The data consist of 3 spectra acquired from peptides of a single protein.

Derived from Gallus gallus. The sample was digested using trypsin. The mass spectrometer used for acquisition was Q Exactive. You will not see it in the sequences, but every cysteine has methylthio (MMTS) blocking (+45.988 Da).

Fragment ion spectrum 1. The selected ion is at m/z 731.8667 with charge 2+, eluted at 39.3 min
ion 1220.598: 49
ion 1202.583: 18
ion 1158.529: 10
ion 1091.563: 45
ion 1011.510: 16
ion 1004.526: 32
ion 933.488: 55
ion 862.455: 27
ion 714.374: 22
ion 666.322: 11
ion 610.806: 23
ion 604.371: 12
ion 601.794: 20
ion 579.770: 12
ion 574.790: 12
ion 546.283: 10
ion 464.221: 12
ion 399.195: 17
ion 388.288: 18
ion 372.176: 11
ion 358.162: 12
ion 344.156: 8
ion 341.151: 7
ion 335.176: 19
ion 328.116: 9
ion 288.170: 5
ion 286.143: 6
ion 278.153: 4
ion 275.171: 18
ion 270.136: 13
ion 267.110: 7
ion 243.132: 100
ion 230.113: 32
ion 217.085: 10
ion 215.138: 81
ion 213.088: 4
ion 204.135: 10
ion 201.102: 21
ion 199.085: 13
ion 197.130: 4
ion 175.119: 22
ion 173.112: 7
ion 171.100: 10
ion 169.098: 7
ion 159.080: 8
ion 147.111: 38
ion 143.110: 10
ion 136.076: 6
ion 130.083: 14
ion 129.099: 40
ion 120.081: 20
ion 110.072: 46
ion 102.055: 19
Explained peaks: y1 +K at 147.111; y3 +KL at 388.288; y5 +TD at 604.371; y7 +EE at 862.455; y8 +A at 933.488; y9 +A at 1004.526; y10 +S at 1091.563; y10++ at 546.283; y11 +E at 1220.598; y11++ at 610.806; b2 +LE at 243.132; b3 +E at 372.176; y11-H2O at 1202.583; y11-H2O++ at 601.794; y12-H2O++ at 666.322; a2 at 215.138; SAA internal at 230.113; imm. E at 102.055
Sequence: LEESAAEETDKLK
Reliability: 99%

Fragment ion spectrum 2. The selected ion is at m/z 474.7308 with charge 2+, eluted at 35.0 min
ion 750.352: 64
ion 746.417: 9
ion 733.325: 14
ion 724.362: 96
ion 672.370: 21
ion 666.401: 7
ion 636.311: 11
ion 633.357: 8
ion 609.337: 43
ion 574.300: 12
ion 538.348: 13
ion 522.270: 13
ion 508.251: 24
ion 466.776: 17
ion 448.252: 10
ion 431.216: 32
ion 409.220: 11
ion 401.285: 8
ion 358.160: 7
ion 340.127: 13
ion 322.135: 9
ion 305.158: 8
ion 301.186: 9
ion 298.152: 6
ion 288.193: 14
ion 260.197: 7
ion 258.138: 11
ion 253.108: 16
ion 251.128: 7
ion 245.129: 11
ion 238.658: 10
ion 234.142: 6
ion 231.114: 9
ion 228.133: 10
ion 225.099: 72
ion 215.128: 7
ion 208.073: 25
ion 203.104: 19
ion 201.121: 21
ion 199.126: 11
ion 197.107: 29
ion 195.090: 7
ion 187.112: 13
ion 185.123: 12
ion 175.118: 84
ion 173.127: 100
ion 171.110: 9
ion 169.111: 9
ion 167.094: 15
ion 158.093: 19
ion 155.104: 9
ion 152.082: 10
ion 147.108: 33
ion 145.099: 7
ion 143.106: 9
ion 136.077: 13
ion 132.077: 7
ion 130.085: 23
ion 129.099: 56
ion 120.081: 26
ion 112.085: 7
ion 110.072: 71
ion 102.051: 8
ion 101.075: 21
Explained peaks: y1 +R at 175.118; y3 +SF at 409.220; y5 +SL at 609.337; y6 +D at 724.362; y7++ +H at 431.216; b2 +SH at 225.099; b3 +D at 340.127; y1-NH3 at 158.093; y2-NH3 at 305.158; a2 at 197.107; imm. H at 110.072; imm. F at 120.081
Sequence: SHDSLSFR
Reliability: 99%

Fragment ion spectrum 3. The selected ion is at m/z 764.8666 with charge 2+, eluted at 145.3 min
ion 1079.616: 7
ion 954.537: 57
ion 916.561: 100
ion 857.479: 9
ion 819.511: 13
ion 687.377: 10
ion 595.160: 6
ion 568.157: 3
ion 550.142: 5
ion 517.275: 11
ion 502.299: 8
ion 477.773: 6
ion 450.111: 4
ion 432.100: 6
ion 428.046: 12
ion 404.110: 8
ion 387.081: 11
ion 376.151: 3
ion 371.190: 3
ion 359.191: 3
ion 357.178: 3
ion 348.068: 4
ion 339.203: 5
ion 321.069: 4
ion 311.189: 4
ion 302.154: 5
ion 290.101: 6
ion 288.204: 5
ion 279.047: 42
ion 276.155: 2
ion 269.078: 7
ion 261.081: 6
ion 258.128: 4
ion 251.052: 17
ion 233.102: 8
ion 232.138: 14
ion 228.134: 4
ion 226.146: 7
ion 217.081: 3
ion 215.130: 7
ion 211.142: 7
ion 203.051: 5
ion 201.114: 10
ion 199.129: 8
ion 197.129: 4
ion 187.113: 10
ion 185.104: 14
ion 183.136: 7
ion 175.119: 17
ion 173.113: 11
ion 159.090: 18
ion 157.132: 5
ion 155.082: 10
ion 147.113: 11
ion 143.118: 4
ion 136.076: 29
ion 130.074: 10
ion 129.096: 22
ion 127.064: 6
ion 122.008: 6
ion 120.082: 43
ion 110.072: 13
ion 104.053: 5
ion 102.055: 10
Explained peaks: y1 +R at 175.119; y2 +L at 288.204; y7 at 819.511; y8 +P at 916.561; y9 +Y at 1079.616; b2 +EC at 279.047; b4 +GN at 450.111; b4-H2O at 432.100; b5-H2O at 595.160; a1 at 102.055; a2 at 251.052; PG internal at 155.082; CGN internal at 321.069; imm. F at 120.082; imm. Y at 136.076
Sequence: ECGNYPGFLTILR
Reliability: 99%
Further peaks fit a co-eluting peptide: CECFPGLAVGLDGR [z=2] - b3 at 428.046; y5 at 517.275; y7 at 687.377; y9 at 857.479; y10 at 954.537

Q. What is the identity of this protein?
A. THO complex subunit 2 (THOC2, A0A8V0YJR6).